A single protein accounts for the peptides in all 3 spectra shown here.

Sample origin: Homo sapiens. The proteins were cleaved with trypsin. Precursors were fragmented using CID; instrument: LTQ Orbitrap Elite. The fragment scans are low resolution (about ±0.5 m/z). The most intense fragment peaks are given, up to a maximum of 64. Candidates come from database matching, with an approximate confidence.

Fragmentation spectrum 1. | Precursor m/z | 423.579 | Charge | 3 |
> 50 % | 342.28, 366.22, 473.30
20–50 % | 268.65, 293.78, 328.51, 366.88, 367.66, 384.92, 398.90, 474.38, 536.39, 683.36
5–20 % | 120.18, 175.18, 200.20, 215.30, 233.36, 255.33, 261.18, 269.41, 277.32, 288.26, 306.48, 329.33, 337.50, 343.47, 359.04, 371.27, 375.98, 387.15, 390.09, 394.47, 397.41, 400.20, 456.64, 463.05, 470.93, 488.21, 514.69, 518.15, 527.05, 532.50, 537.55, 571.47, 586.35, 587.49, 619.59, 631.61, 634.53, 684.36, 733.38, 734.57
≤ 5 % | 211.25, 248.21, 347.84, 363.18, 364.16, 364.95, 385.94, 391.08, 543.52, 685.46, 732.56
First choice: RHLEFLGQLR
Reliability: high, 99%
Annotation: 175.18 = y1, 288.26 = y2, 473.30 = y4, 586.35 = y5, 293.78 = y5²⁺, 733.38 = y6, 536.39 = b4, 268.65 = b4²⁺, 683.36 = b5, 342.28 = b5²⁺, 398.90 = b6²⁺, 518.15 = b4-H2O, 120.18 = imm(F), 474.38 = y4+i, 537.55 = b4+i, 587.49 = y5+i, 684.36 = b5+i

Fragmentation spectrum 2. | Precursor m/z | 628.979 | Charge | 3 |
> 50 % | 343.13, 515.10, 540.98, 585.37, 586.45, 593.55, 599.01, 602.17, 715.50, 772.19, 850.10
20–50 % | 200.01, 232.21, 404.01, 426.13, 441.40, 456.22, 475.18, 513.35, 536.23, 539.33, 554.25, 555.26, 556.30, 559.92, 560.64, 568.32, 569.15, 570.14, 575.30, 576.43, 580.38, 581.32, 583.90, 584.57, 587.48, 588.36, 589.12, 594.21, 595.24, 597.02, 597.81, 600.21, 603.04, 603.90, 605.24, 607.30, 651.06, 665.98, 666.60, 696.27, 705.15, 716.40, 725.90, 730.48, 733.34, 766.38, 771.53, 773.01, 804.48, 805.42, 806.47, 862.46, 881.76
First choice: GPEAAGAAAAQQGGYEIPAR
Reliability: high, 99%
Annotation: 343.13 = y3, 456.22 = y4, 585.37 = y5, 805.42 = y7, 862.46 = y8, 559.92 = y10²⁺, 666.60 = y13²⁺, 730.48 = y15²⁺, 766.38 = y16²⁺, 426.13 = b5, 554.25 = b7, 696.27 = b9, 540.98 = b13²⁺, 569.15 = b14²⁺, 651.06 = b15²⁺, 715.50 = b16²⁺, 536.23 = b7-H2O, 607.30 = b8-H2O, 806.47 = y7+i

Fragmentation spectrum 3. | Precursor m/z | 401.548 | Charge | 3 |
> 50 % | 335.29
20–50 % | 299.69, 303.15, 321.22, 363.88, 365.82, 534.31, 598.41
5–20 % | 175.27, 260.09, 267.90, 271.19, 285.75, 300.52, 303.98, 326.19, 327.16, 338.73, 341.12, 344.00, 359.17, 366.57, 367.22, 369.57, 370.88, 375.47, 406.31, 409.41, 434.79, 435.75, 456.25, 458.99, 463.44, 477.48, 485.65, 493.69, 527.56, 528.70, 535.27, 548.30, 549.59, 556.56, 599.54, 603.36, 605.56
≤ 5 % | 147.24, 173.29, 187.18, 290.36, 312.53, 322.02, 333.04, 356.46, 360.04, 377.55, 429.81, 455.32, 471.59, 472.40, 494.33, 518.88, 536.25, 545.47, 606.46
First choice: LRGEAAAGAAGMK
Reliability: high, 99%
Annotation: 147.24 = y1, 335.29 = y3, 406.31 = y4, 477.48 = y5, 534.31 = y6, 267.90 = y6²⁺, 605.56 = y7, 303.15 = y7²⁺, 338.73 = y8²⁺, 598.41 = b6, 299.69 = b6²⁺, 363.88 = b8²⁺, 434.79 = b10²⁺, 535.27 = y6+i, 599.54 = b6+i, 606.46 = y7+i

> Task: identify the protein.
Kinesin light chain 3 (KLC3, Q6P597).

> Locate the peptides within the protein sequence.
RHLEFLGQLR (145-154), GPEAAGAAAAQQGGYEIPAR (187-206), LRGEAAAGAAGMK (450-462).

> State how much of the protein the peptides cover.
The sequence coverage is 43 of 504 residues, equal to 9%.